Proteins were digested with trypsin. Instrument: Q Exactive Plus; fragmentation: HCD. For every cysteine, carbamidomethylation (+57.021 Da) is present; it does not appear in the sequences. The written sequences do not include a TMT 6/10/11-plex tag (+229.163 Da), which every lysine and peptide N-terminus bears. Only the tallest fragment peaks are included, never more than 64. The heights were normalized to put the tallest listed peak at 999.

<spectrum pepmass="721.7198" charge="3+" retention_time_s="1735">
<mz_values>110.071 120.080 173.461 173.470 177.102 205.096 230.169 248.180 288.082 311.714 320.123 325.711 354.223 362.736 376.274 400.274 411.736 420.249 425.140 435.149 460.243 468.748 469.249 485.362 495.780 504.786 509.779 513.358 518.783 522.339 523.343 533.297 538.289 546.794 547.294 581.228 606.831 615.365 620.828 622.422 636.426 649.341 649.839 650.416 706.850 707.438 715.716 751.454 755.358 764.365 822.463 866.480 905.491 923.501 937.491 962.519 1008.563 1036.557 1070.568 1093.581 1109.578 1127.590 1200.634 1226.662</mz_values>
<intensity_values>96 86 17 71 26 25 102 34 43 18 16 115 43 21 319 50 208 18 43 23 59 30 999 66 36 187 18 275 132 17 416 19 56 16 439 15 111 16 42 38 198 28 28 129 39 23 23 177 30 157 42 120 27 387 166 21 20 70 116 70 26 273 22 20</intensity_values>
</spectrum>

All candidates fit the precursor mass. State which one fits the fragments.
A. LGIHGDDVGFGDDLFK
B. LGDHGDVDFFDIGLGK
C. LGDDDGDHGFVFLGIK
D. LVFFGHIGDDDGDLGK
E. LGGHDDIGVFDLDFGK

A, peptide LGIHGDDVGFGDDLFK.

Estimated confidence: almost certain, 99%
Fragment ions: 376.274 = y1, 523.343 = y2, 636.426 = y3, 751.454 = y4, 866.480 = y5, 923.501 = y6, 1070.568 = y7, 1127.590 = y8, 1226.662 = y9, 400.274 = b2, 513.358 = b3, 650.416 = b4, 325.711 = b4 2+, 707.438 = b5, 354.223 = b5 2+, 822.463 = b6, 411.736 = b6 2+, 937.491 = b7, 469.249 = b7 2+, 1036.557 = b8, 518.783 = b8 2+, 1093.581 = b9, 547.294 = b9 2+, 620.828 = b10 2+, 649.341 = b11 2+, 706.850 = b12 2+, 764.365 = b13 2+, 905.491 = y6-H2O, 1109.578 = y8-H2O, 460.243 = b7-H2O 2+, 509.779 = b8-H2O 2+, 538.289 = b9-H2O 2+, 755.358 = b13-H2O 2+, 485.362 = a3, 622.422 = a4, 1008.563 = a8, 715.716 = p-H2O 3+, 177.102 = int GF-CO, 205.096 = int GF, 288.082 = int GDD, 320.123 = int FGD, 425.140 = int HGDD, 435.149 = int FGDD, 110.071 = immonium H, 120.080 = immonium F, 230.169 = whole tag, 649.839 = b11 2+ isotope